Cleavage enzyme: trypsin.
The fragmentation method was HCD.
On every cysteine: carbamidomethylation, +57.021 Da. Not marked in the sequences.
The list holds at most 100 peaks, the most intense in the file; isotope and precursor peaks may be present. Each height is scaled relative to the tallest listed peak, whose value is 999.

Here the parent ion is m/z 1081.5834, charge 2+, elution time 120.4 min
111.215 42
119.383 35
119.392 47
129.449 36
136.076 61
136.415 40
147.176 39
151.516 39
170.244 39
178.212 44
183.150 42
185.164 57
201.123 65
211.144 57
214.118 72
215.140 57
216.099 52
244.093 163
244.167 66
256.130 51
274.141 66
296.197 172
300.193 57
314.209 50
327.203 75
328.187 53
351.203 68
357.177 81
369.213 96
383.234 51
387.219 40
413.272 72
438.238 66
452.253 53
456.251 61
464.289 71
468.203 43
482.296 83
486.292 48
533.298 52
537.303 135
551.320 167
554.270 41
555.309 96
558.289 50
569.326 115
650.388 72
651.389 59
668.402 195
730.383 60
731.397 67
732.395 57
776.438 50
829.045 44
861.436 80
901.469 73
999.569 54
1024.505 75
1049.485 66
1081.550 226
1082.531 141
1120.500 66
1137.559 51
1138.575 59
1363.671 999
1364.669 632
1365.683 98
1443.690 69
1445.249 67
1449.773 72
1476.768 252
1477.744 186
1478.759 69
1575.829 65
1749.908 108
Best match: LSIVSSVIPELYTTTNEAPK (high)
PTMs: none
Precursor error: +0.2 ppm
Intensity explained: 53%
Cleavages seen: 11 of 19
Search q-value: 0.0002
Measured neutral mass: 2161.152 Da
Order not shown by the fragments: L1-S2, P9-E10, N16-A18, P19-K20
Peaks accounted for: immonium Y at 136.076 | internal IP-CO at 183.150 | b2 at 201.123 | internal IP at 211.144 | internal TN at 216.099 | internal NE at 244.093 | y2 at 244.167 | internal VSS-H2O at 256.130 | internal VSS at 274.141 | b3-H2O at 296.197 | internal SIV at 300.193 | b3 at 314.209 | b4 at 413.272 | b5-H2O at 482.296 | y5 at 558.289 | b6-H2O at 569.326 | b7-H2O at 668.402 | y13-NH3++ at 730.383 | y8 at 861.436 | y9 at 1024.505 | y10 at 1137.559 | y12 at 1363.671 | y12 iso1 at 1364.669 | y12 iso2 at 1365.683 | y13 at 1476.768 | y14 at 1575.829 | y16 at 1749.908